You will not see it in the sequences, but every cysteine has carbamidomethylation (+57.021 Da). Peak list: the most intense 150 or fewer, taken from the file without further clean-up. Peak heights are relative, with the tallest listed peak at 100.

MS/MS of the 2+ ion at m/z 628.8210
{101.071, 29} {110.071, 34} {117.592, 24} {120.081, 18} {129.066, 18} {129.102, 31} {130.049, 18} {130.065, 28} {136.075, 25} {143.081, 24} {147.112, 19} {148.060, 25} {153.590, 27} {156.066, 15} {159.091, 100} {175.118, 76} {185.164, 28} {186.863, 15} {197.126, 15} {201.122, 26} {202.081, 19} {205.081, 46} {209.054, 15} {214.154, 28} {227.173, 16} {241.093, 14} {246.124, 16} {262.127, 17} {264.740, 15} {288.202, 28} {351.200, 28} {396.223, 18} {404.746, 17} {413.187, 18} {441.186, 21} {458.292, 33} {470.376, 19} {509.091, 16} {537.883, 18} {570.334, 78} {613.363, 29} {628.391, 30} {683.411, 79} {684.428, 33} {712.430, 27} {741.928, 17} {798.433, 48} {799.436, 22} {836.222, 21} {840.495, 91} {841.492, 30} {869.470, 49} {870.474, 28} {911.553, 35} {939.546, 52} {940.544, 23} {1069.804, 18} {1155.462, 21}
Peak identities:
159.09	W immonium
175.12	y1
202.08	b3
288.20	y2
396.22	internal LPNA
441.19	b5-H2O
570.33	y5
683.41	y6
798.43	y7
799.44	y7 isotope
869.47	y8
870.47	y8 isotope
Possible identities:
  GGSWADLPNALR [very strong]
Modified residues: none
Elemental formula: C55H85N17O17
Mass error: -2.8 ppm
Explained intensity: 33%
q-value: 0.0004
Taxon: Nitrospira moscoviensis
Neutral mass: 1255.627 Da

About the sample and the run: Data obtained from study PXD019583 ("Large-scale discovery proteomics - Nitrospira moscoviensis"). Sample origin: Nitrospira moscoviensis. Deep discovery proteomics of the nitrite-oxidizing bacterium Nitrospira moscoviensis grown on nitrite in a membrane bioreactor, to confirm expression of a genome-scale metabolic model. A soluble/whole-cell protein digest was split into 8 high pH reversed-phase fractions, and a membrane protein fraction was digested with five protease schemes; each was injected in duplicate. Conditions of this sample: run type: fraction series; strain: M-1; genome: NZ_CP011801.1; material: cells; medium: NOB mineral salts medium with nitrite; setting: membrane bioreactor, steady state; extract: soluble protein fraction, high pH reversed-phase fractionated; fraction: high pH fraction 5. enzyme=trypsin. Recorded on Q Exactive.